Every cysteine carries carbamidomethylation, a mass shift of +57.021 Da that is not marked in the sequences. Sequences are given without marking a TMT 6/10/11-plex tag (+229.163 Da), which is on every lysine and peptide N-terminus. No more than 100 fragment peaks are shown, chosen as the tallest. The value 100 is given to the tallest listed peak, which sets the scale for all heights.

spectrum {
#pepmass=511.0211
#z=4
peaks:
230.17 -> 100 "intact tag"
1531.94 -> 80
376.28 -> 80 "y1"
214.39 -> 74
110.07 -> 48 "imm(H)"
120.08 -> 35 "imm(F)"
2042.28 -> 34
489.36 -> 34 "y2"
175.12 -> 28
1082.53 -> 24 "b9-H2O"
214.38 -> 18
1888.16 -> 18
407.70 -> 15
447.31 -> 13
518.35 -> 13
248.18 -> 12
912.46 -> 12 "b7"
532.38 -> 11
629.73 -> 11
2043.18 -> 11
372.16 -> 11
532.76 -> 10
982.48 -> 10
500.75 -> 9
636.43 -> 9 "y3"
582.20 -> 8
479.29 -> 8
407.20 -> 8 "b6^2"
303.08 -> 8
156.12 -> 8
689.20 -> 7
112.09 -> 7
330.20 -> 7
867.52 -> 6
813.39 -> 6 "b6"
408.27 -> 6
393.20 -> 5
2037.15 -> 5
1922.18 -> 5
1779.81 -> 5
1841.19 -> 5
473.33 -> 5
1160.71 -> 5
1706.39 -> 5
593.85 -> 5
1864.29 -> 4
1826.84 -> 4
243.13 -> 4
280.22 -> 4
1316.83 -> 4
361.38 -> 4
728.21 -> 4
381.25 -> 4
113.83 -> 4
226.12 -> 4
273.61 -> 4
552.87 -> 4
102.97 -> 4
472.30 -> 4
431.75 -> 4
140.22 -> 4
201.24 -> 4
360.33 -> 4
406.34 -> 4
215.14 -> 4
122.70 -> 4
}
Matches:
#1 GACASHVSTM(+15.99)ASFLK 90%
Modifications: oxidation on M10 | Calculated monoisotopic mass: 2040.0538 Da | Share of listed intensity explained: 38% | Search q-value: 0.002 | Residues the ladder does not order: G1-H6, S8-S12

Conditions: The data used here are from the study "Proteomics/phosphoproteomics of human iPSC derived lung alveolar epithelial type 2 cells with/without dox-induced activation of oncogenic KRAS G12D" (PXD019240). This sample is of Homo sapiens origin. The sample: strain: iPSC line with NKX2-1 GFP and SFTPC tdTomato reporters; material: iPSC-derived alveolar epithelial type 2 cells; genotype: doxycycline-inducible KRAS G12D in AAVS1; extract: whole proteome; tmt mix: doxycycline vs vehicle. Protein digestion was performed with trypsin. Source instrument: Q Exactive HF-X. Multiply charged fragments may be listed at their singly charged m/z, since the data were charge-deconvoluted.